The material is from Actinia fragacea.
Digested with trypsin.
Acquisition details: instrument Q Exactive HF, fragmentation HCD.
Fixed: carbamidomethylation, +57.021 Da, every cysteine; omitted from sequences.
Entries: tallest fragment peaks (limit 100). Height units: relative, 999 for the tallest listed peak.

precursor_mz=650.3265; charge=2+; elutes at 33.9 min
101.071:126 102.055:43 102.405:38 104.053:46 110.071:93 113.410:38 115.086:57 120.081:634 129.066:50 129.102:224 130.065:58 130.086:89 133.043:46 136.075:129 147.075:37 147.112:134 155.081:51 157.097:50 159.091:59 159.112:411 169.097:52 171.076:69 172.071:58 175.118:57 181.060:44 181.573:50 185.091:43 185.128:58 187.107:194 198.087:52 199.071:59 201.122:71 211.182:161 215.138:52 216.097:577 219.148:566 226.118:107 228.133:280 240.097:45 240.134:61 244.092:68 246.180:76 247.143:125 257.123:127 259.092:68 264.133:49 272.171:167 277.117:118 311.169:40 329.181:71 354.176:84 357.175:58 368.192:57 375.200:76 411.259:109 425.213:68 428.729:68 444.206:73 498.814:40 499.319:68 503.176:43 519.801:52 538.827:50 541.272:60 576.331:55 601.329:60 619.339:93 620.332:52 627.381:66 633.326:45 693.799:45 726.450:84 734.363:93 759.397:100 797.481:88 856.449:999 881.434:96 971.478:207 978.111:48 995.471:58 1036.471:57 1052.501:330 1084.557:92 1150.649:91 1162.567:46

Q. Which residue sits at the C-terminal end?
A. R, that is, arginine.

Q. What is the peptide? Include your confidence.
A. TNLDPSASIEPR
Estimated confidence: 90%

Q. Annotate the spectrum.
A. 856.449 (y8+), 216.097 (b2+), 971.478 (y9+), 272.171 (y2+), 759.397 (y7+), 881.434 (b9-H2O+), 1084.557 (y10+), 444.206 (b4+), 329.181 (b3+), 428.729 (y8++), 601.329 (y5+), 199.071 (b2-NH3+), 175.118 (y1+), 198.087 (b2-H2O+), 102.055 (E immonium), 311.169 (b3-H2O+)

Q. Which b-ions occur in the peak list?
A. b2, b3 and b4.

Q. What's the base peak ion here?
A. m/z 856.449 is y8+: the last 8 residues (PSASIEPR), charge 1+.

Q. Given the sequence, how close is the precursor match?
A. The computed m/z is 650.3306; the error is therefore -6.3 ppm.

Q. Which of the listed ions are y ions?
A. y1, y2, y5, y7, y8, y9 and y10.